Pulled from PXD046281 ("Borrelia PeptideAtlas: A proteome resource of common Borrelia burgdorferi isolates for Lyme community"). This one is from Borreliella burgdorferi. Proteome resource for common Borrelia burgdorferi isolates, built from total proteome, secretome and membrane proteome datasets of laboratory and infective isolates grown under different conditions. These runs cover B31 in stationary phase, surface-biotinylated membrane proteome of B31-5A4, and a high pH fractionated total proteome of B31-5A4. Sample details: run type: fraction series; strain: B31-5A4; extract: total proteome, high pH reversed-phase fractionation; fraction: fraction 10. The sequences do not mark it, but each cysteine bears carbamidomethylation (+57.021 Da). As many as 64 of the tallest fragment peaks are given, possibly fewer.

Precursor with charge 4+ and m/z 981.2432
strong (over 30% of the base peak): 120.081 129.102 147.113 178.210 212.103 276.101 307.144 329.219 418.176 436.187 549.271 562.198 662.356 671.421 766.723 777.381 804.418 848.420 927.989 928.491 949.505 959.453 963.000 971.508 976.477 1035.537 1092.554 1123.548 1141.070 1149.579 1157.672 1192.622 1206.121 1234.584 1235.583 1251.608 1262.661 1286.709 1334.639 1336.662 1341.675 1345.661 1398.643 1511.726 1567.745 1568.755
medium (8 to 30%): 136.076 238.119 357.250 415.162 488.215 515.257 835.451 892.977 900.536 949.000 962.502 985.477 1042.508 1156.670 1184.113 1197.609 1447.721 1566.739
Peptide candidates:
1. KSIPNFEIQELRVDGGASQNNLLM(ox)QFQADLLECK (99%)
Mods: oxidation on M24 | Precursor error: +0.9 ppm | Matched intensity: 69% | Bond coverage: 19 of 33 | Order taken from the database: K1-I3, P4-D14, G15-A17
Assigned peaks:
mz,ion
120.081,imm(F)
129.102,y1-H2O
147.113,y1
212.103,int(PN)
276.101,int(M(ox)Q)
307.144,y2
329.219,b3
418.176,y3-H2O
436.187,y3
488.215,int(PNFE)
549.271,y4
662.356,y5
766.723,b21^3+
777.381,y6
804.418,b22^3+
835.451,b14^2+
848.420,y7
927.989,b17^2+
928.491,b17^2+ isotope
959.453,y8-NH3
962.502,b18-H2O^2+
963.000,b18-NH3^2+
971.508,b18^2+
976.477,y8
1035.537,b19^2+
1092.554,b20^2+
1123.548,y9
1141.070,b21-NH3^2+
1149.579,b21^2+
1197.609,b22-NH3^2+
1206.121,b22^2+
1234.584,y10-NH3
1235.583,y10-NH3 isotope
1251.608,y10
1262.661,b23^2+
1334.639,y11-CH4SO
1398.643,y11
1447.721,y12-CH4SO
1511.726,y12